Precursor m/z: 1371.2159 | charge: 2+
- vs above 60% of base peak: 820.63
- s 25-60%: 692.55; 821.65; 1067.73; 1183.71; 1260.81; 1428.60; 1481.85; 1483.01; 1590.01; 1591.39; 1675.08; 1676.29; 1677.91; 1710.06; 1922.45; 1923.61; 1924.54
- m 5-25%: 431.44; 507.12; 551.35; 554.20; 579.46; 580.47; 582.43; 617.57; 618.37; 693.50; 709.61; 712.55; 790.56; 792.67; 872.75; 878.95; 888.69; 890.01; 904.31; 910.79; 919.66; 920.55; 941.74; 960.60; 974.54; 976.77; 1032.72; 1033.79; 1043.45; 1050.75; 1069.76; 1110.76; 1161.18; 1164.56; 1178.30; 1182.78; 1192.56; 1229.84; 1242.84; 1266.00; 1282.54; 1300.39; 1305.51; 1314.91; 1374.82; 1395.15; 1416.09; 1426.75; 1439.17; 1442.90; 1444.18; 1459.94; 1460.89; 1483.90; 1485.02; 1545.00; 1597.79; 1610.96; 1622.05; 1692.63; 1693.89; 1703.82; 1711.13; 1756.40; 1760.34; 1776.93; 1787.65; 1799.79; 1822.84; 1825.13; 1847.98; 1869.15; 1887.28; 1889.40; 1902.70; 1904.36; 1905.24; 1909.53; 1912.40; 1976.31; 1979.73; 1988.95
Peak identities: y6 = 920.55, y7 +F = 1067.73, y8 +D = 1182.78, y11 +SLV = 1481.85, y13 +LD = 1710.06, y14 +D = 1825.13, b3 +[+229.1629]-AMF = 579.46, b4 +L = 692.55, b5 +Q = 820.63, b7 +PD = 1032.72, b9 +LD = 1260.81, b11 +SL = 1460.89, b13 +VD = 1675.08, y7-NH3 = 1050.75, b9-H2O = 1242.84, b11-H2O = 1442.90, a5 = 792.67, b3 iso1 = 580.47, b4 iso1 = 693.50, b5 iso1 = 821.65, b7 iso1 = 1033.79, y11 iso1 = 1483.01, y13 iso1 = 1711.13
Potential peptides:
  [+229.1629]-AMFLQPDLDSLVDFSTNNQK[+229.1629] - very high
Modifications: a TMT 6/10/11-plex tag on the N-terminus and a TMT 6/10/11-plex tag on K20
Elemental formula: C116[13C]8H195N27[15N]2O38S
Monoisotopic mass: 2740.4148 Da
Mass error: +0.9 ppm
Explained intensity: 36%
Bonds covered: 10 of 19
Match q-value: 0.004
Protein match: Myb-binding protein 1A (MYBBP1A, Q9BQG0)
Organism: Homo sapiens
Order not shown by the fragments: A1-F3, L8-D9, S10-L11, S15-K20

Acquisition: Sample source (organism): Homo sapiens. Sample conditions: extract: KDM4C chromatin immunoprecipitation (RIME). The protease here was trypsin. The instrument was LTQ Orbitrap Velos, and the fragmentation method was CID. Fragments were measured at unit resolution, so match them within 0.5 m/z.